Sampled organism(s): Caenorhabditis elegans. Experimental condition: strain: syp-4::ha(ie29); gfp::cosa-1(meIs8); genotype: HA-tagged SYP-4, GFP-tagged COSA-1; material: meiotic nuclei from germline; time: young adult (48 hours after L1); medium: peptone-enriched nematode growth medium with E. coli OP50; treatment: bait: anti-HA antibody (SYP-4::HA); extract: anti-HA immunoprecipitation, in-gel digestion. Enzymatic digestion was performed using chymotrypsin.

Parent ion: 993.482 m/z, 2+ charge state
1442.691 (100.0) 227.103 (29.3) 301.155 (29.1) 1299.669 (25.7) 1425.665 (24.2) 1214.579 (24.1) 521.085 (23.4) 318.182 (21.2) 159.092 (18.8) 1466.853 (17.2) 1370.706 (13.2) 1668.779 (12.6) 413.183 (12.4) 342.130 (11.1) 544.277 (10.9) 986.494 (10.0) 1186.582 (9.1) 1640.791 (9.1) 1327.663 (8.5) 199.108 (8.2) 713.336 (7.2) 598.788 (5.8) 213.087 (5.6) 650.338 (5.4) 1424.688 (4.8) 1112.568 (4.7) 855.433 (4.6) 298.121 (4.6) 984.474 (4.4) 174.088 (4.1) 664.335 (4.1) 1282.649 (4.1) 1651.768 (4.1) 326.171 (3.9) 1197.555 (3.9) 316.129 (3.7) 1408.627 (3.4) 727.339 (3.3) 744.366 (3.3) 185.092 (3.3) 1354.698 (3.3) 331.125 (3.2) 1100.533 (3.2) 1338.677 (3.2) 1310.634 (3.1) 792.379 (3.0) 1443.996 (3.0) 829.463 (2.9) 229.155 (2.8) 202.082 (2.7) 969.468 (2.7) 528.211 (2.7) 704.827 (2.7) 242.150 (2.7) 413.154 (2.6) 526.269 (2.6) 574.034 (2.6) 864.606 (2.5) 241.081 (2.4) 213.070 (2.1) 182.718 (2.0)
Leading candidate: NSEKERLENNIDPEWL
Confidence in the match: firm
Modifications: none | Share of listed intensity explained: 75% | Species: Caenorhabditis elegans | Measured neutral mass: 1984.949 Da | Residues the ladder does not order: N1-S2, K4-R6, L7-E8, P13-E14, W15-L16
Peak annotations:
- 318.182: y2
- 544.277: y4
- 202.082: b2
- 331.125: b3
- 744.366: b6
- 986.494: b8
- 1100.533: b9
- 1214.579: b10
- 1327.663: b11
- 664.335: b11^2+
- 1442.691: b12
- 1668.779: b14
- 526.269: y4-H2O
- 727.339: b6-NH3
- 969.468: b8-NH3
- 1197.555: b10-NH3
- 598.788: b10-H2O^2+
- 1310.634: b11-NH3
- 1424.688: b12-H2O
- 1425.665: b12-NH3
- 713.336: b12-NH3^2+
- 1651.768: b14-NH3
- 174.088: a2
- 1186.582: a10
- 1299.669: a11
- 1640.791: a14
- 984.474: prec-H2O^2+
- 185.092: int DP-CO
- 199.108: int PE-CO
- 213.087: int DP
- 227.103: int PE
- 298.121: int EW-H2O
- 316.129: int EW
- 326.171: int IDP
- 342.130: int DPE
- 413.183: int PEW
- 528.211: int DPEW
- 159.092: immonium W